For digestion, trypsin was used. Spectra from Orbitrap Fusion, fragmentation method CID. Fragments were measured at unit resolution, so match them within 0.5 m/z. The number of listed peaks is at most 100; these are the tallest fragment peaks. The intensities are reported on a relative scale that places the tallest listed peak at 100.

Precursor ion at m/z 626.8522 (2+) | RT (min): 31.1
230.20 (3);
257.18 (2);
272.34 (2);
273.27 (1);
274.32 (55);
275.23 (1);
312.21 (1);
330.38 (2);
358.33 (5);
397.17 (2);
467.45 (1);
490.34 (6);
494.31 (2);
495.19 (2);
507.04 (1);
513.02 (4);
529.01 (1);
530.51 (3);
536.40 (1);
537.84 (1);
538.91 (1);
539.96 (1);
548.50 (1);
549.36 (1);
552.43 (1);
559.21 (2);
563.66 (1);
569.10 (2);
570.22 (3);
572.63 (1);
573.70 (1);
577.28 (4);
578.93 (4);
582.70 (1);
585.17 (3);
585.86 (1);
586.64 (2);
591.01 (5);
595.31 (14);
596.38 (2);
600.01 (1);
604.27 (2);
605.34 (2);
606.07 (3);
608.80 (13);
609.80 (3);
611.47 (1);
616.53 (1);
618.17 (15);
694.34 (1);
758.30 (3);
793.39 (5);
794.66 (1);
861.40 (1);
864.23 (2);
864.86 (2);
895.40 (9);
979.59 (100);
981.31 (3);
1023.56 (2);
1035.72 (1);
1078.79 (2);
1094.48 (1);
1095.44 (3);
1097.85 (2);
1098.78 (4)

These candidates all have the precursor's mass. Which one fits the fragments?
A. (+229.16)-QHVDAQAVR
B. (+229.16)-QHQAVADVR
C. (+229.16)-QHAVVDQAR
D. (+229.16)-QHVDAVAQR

Answer: B
Matches (b and y ions) = 11 for A, 15 for B, 6 for C and 8 for D.

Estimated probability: 0.99
Labelled peaks: 257.18 y2-NH3; 274.32 y2; 330.38 a1; 358.33 b1; 595.31 a3; 618.17 parent-H2O 2+; 758.30 y7; 793.39 b5; 895.40 y8; 979.59 b7; 1078.79 b8